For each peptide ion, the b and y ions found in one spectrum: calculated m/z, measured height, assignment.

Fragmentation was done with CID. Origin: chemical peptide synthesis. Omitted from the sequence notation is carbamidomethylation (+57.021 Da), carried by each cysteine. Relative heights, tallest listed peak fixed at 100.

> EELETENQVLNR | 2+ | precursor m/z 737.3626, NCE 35
259.092 6 b2
289.162 29 y2
372.177 5 b3
372.212 5 y6(2+)
402.246 61 y3
487.257 3 y8(2+)
501.219 54 b4
501.314 54 y4
551.778 5 y9(2+)
602.267 6 b5
608.320 35 y10(2+)
629.373 19 y5
672.841 2 y11(2+)
743.416 46 y6
845.352 4 b7
872.458 37 y7
973.411 100 b8
973.506 100 y8
1072.479 24 b9
1102.549 28 y9
1185.563 19 b10
1215.633 11 y10
1299.606 8 b11
1344.675 1 y11

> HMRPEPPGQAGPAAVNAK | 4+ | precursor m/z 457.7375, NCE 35
147.113 1 y1
216.134 1 y4(2+)
218.150 1 y2
251.653 1 y5(2+)
261.634 1 b4(2+)
269.107 1 b2
282.474 1 b7(3+)
287.171 1 y6(2+)
301.482 1 b8(3+)
326.155 1 b5(2+)
332.193 1 y3
335.698 61 y7(2+)
344.168 12 b9(3+)
364.208 14 y8(2+)
374.682 1 b6(2+)
399.727 7 y9(2+)
419.205 13 b12(3+)
423.208 1 b7(2+)
425.208 1 b3
431.261 8 y4
442.884 1 b13(3+)
451.719 3 b8(2+)
466.563 3 b14(3+)
499.586 1 b15(3+)
502.298 12 y5
515.748 42 b9(2+)
520.615 1 y16(3+)
522.261 1 b4
537.600 1 b16(3+)
551.267 24 b10(2+)
561.279 1 b17(3+)
564.295 1 y17(3+)
573.336 7 y6
579.777 100 b11(2+)
589.320 1 y13(2+)
628.304 1 b12(2+)
651.303 1 b5
663.822 4 b13(2+)
670.388 39 y7
699.341 1 b14(2+)
727.410 8 y8
748.356 1 b6
748.875 1 b15(2+)
798.447 2 y9
845.409 1 b7
902.430 1 b8

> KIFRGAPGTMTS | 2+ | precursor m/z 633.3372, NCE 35
207.098 4 y2
242.186 1 b2
337.211 1 b6(2+)
338.138 2 y3
385.737 1 b7(2+)
389.255 1 b3
414.248 1 b8(2+)
439.186 1 y4
439.213 1 y9(2+)
464.772 9 b9(2+)
496.207 1 y5
512.748 4 y10(2+)
530.292 71 b10(2+)
545.356 10 b4
569.290 5 y11(2+)
580.816 92 b11(2+)
593.260 79 y6
602.377 9 b5
664.297 2 y7
673.414 100 b6
721.319 2 y8
770.467 4 b7
827.489 5 b8
877.420 2 y9
928.536 13 b9
1024.488 17 y10
1059.577 21 b10
1137.572 13 y11
1160.625 1 b11

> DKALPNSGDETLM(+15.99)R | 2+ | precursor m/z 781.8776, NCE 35
244.129 2 b2
315.166 4 b3
322.154 1 y2
392.203 1 b8(2+)
419.192 1 y7(2+)
428.250 23 b4
435.238 1 y3
519.730 1 y9(2+)
525.303 1 b5
536.286 5 y4
564.762 1 b11(2+)
568.256 9 y10(2+)
621.304 1 b12(2+)
624.798 6 y11(2+)
639.346 1 b6
660.317 1 y12(2+)
665.329 12 y5
724.364 13 y13(2+)
726.378 2 b7
783.400 1 b8
837.377 4 y7
898.427 9 b9
924.409 4 y8
1027.469 2 b10
1038.452 3 y9
1128.517 1 b11
1135.505 100 y10
1241.601 1 b12
1248.589 10 y11
1319.626 8 y12
1388.636 1 b13

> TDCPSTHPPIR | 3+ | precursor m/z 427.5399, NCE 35
175.119 2 y1
193.132 1 y3(2+)
217.082 19 b2
241.658 8 y4(2+)
288.203 1 y2
310.187 2 y5(2+)
360.711 2 y6(2+)
377.113 11 b3
385.256 3 y3
400.156 9 b7(2+)
404.227 9 y7(2+)
448.682 1 b8(2+)
452.754 70 y8(2+)
474.165 1 b4
482.309 16 y4
532.769 100 y9(2+)
561.197 1 b5
590.282 13 y10(2+)
619.367 2 y5
662.245 1 b6
720.415 1 y6
799.304 2 b7
807.447 1 y7
904.500 1 y8
993.409 1 b9

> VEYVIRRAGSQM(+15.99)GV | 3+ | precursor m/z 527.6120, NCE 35
175.108 3 y2
229.118 9 b2
322.143 3 y3
392.182 2 b3
411.200 3 y8(2+)
489.251 8 y9(2+)
491.250 5 b4
494.290 2 b8(2+)
522.801 1 b9(2+)
537.234 1 y5
545.793 3 y10(2+)
566.317 1 b10(2+)
594.255 1 y6
595.327 8 y11(2+)
630.346 13 b11(2+)
665.292 1 y7
676.859 100 y12(2+)
703.864 56 b12(2+)
732.375 45 b13(2+)
741.380 19 y13(2+)
760.435 1 b6
821.393 1 y8
916.536 1 b7

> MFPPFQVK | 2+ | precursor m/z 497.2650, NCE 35
147.113 1 y1
246.181 1 y2
261.158 1 y4(2+)
279.116 29 b2
309.684 1 y5(2+)
358.211 100 y6(2+)
374.240 1 y3
376.169 2 b3
431.745 1 y7(2+)
473.222 1 b4
521.308 1 y4
618.361 4 y5
620.290 1 b5
715.414 71 y6
748.349 1 b6
847.417 1 b7
862.482 1 y7

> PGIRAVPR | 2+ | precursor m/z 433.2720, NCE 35
155.081 14 b2
175.119 35 y1
248.156 1 b5(2+)
268.166 8 b3
272.172 36 y2
297.690 8 b6(2+)
299.693 6 y5(2+)
346.216 10 b7(2+)
356.235 14 y6(2+)
371.240 16 y3
384.746 17 y7(2+)
424.267 99 b4
442.277 55 y4
495.304 14 b5
594.372 100 b6
598.378 2 y5
691.425 24 b7
711.462 1 y6
768.484 1 y7